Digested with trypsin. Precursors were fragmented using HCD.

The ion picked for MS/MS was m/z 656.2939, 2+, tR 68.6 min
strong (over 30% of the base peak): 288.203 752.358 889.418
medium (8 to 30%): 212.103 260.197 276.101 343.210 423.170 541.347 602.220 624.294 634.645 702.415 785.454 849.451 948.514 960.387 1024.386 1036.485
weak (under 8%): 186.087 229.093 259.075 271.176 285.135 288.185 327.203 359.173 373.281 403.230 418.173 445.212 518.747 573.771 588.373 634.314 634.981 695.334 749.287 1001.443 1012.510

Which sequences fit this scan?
{"M[Oxidation]QFHGYEDLR": "99%"}

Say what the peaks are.
288.203 (y2) | 403.230 (y3) | 695.334 (y5) | 752.358 (y6) | 889.418 (y7) | 445.212 (y7(2+)) | 1036.485 (y8) | 518.747 (y8(2+)) | 276.101 (b2) | 423.170 (b3) | 1024.386 (b8) | 271.176 (y2-NH3) | 573.771 (y9-H2O(2+)) | 212.103 (b2-CH4SO) | 259.075 (b2-NH3) | 359.173 (b3-CH4SO) | 960.387 (b8-CH4SO) | 624.294 (precursor-CH4SO(2+)) | 285.135 (int(FH))
Apparently also in the isolation window: AGGNYM[Oxidation]NSQLIK/2 at m/z 656.32, with 186.087 (b3) | 260.197 (y2) | 373.281 (y3) | 588.373 (y5) | 702.415 (y6) | 849.451 (y7) | 1012.510 (y8)